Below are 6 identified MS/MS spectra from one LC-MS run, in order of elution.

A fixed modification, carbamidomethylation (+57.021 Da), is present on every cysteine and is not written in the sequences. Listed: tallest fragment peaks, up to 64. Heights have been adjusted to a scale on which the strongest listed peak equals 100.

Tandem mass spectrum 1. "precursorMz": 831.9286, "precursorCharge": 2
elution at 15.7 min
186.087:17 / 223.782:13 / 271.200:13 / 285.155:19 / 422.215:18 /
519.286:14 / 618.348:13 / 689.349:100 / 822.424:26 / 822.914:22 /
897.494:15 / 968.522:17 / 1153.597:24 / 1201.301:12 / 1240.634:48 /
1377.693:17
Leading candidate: NAVHSGQAAAHVSVSAR at M+1 (99%)
Assigned peaks:
- b2, 186.087
- b3, 285.155
- b4, 422.215
- y5, 519.286
- y6, 618.348
- y14++, 689.349
- precursor-H2O++, 822.424
- precursor-NH3++, 822.914
- y9, 897.494
- y10, 968.522
- y12, 1153.597
- y13, 1240.634
- y14, 1377.693

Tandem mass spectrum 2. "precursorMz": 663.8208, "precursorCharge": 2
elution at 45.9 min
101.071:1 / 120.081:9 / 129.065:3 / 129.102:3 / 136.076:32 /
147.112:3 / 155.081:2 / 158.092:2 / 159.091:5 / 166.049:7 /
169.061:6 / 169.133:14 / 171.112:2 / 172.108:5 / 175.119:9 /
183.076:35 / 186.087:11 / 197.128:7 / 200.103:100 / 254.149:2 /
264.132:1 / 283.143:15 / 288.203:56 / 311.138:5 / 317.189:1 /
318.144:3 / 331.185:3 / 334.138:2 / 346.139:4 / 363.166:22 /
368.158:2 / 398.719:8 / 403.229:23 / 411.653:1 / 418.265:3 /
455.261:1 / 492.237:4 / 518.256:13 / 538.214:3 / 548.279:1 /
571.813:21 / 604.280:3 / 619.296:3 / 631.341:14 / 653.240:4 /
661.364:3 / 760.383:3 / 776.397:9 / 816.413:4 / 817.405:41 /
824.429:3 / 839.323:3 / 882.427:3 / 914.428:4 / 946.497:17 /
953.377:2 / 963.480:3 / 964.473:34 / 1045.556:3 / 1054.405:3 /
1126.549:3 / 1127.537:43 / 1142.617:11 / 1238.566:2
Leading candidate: AQYFGELN(+0.98)DLR (99%)
Assigned peaks:
- imm. Q, 101.071
- imm. F, 120.081
- imm. Y, 136.076
- y1-NH3, 158.092
- a2, 172.108
- y1, 175.119
- b2-NH3, 183.076
- b2, 200.103
- int YF-CO, 283.143
- y2, 288.203
- int YF, 311.138
- int FGE, 334.138
- b3-NH3, 346.139
- b3, 363.166
- int YFG, 368.158
- y3, 403.229
- y4, 518.256
- y10-H2O++, 619.296
- y5, 631.341
- y6, 760.383
- y7, 817.405
- y8, 964.473
- y9, 1127.537
- y10-NH3, 1238.566

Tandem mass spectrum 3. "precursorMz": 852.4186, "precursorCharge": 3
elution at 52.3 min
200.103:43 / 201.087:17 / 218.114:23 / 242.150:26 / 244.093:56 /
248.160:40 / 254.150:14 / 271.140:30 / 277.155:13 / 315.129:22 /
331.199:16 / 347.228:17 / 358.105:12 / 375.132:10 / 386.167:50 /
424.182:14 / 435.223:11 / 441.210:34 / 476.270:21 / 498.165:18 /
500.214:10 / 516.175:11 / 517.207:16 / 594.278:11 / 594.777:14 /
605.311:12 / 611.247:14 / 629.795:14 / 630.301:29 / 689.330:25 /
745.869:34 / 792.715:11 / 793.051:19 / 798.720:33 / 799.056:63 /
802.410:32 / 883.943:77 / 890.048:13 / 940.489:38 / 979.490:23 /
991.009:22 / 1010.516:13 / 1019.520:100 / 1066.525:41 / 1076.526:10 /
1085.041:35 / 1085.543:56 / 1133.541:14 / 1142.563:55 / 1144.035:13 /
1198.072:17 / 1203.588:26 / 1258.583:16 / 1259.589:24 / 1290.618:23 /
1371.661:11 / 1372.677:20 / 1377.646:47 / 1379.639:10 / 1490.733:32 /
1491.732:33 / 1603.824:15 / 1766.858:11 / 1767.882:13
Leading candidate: AAQDMGTIYILSSHSSSSIEEVTK at M+1 (99%)
Assigned peaks:
- int AQ, 200.103
- int QD, 244.093
- y2, 248.160
- b3, 271.140
- int IY, 277.155
- int AQD, 315.129
- y3, 347.228
- int QDM, 375.132
- b4, 386.167
- int GTIY, 435.223
- y4, 476.270
- b5, 517.207
- y5, 605.311
- y13++, 689.330
- y14++, 745.869
- y15++, 802.410
- y16++, 883.943
- y17++, 940.489
- y9, 979.490
- y18++, 991.009
- y19-H2O++, 1010.516
- y19++, 1019.520
- y10, 1066.525
- y20-NH3++, 1076.526
- y20++, 1085.041
- y20++ 13C, 1085.543
- y21-H2O++, 1133.541
- y21++, 1142.563
- y22-NH3++, 1198.072
- y11, 1203.588
- y12, 1290.618
- y13, 1377.646
- y14, 1490.733
- y14 13C, 1491.732
- y15, 1603.824

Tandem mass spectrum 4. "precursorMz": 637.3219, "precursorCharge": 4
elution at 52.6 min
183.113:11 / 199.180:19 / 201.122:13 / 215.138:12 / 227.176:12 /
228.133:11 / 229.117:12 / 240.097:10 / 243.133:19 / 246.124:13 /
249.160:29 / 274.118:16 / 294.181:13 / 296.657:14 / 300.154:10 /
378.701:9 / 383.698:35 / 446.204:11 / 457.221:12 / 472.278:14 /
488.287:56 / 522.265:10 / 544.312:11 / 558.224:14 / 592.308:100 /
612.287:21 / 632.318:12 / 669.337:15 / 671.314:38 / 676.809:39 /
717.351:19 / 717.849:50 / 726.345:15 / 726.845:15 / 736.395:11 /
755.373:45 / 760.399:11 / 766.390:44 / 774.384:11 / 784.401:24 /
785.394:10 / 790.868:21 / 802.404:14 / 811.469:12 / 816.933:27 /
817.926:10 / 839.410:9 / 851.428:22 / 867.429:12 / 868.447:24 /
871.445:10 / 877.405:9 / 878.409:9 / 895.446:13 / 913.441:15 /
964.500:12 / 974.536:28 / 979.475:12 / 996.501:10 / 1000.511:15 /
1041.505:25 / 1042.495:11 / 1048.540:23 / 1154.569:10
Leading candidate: IKYHPDGPEGEEVEIDFTPPFK at M+2 (90%)
Assigned peaks:
- y2, 294.181
- y4, 488.287
- b11++, 612.287
- precursor-H2O++++, 632.318
- b12++, 676.809
- b13-H2O++, 717.351
- b13-H2O++ 13C, 717.849
- b13++, 726.345
- b13++ 13C, 726.845
- y6, 736.395
- b14++, 790.868
- y7, 851.428
- y15++, 867.429
- y8, 964.500

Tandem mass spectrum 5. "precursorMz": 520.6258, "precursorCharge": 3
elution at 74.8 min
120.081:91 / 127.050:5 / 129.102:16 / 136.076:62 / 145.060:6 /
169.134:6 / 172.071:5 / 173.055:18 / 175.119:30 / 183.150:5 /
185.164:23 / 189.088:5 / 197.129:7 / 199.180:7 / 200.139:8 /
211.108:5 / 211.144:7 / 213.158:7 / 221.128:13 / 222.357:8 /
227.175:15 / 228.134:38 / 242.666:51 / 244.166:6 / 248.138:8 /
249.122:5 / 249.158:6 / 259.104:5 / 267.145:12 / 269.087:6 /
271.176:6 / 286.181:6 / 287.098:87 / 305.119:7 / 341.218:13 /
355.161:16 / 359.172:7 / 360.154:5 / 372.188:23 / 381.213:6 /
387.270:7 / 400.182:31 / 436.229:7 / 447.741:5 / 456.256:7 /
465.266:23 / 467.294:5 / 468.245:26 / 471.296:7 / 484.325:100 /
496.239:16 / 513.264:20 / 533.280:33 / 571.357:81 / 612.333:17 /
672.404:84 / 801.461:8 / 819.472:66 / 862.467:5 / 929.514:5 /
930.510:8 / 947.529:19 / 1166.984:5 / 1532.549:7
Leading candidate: DGNILVQFTSPVIR at M+1 (99%)
Assigned peaks:
- imm. F, 120.081
- a2, 145.060
- int PV-CO, 169.134
- int GN, 172.071
- b2, 173.055
- y1, 175.119
- int LV-CO, 185.164
- int TS, 189.088
- int PV, 197.129
- int IL-CO, 199.180
- int NI-CO, 200.139
- int LV, 213.158
- int FT-CO, 221.128
- int IL, 227.175
- int NI, 228.134
- y4++, 242.666
- int FT, 249.122
- a3, 259.104
- b3-H2O, 269.087
- y2-NH3, 271.176
- y5++, 286.181
- b3, 287.098
- int NIL, 341.218
- a4, 372.188
- y3, 387.270
- b4, 400.182
- y8-H2O++, 465.266
- y4-NH3, 467.294
- y4, 484.325
- b5-NH3, 496.239
- b5, 513.264
- y5, 571.357
- b6, 612.333
- y6, 672.404
- y7-H2O, 801.461
- y7, 819.472
- y8-H2O, 929.514
- y8-NH3, 930.510
- y8, 947.529

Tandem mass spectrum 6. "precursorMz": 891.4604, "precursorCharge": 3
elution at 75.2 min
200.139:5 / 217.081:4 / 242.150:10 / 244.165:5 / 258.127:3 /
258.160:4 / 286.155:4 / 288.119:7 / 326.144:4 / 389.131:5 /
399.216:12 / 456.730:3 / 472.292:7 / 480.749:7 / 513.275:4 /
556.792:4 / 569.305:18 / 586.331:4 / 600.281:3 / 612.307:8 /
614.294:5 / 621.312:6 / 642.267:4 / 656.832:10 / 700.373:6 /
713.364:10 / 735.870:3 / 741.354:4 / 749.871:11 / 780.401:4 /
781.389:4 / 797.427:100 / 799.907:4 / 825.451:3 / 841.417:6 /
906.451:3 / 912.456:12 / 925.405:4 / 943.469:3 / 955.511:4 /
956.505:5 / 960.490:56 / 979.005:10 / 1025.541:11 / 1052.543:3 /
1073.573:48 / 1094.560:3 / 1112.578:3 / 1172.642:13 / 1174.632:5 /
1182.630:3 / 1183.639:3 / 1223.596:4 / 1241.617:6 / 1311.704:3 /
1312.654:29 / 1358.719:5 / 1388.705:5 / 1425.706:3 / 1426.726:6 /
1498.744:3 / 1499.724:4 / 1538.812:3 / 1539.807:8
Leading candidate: YELHAVQALSEAWVLYPNNPLSR at M+2 (99%)
Assigned peaks:
- int SE, 217.081
- int WV-CO, 258.160
- int WV, 286.155
- int SEA, 288.119
- int PNN, 326.144
- y7++, 399.216
- b8++, 456.730
- y4, 472.292
- y8++, 480.749
- b9++, 513.275
- b10++, 556.792
- y5-NH3, 569.305
- y5, 586.331
- b11-H2O++, 612.307
- b5, 614.294
- b11++, 621.312
- b12++, 656.832
- y6, 700.373
- b6, 713.364
- b13-NH3++, 741.354
- b13++, 749.871
- y7-NH3, 780.401
- y7, 797.427
- b7, 841.417
- b8, 912.456
- y8-NH3, 943.469
- y8, 960.490
- b9, 1025.541
- y9, 1073.573
- b10-H2O, 1094.560
- b10, 1112.578
- y10, 1172.642
- b11-H2O, 1223.596
- b11, 1241.617
- b12, 1312.654
- y11, 1358.719
- b13, 1498.744

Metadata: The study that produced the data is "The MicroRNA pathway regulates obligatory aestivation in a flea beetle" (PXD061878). Species of origin: Psylliodes chrysocephalus. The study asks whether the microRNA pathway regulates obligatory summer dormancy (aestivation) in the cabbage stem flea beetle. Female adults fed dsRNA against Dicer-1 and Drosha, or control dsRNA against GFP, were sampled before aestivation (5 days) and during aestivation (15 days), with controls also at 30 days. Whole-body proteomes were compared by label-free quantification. Experimental condition: material: whole body, adult females (pool of 4). Protease: trypsin. Instrument: Q Exactive (fragmentation by HCD).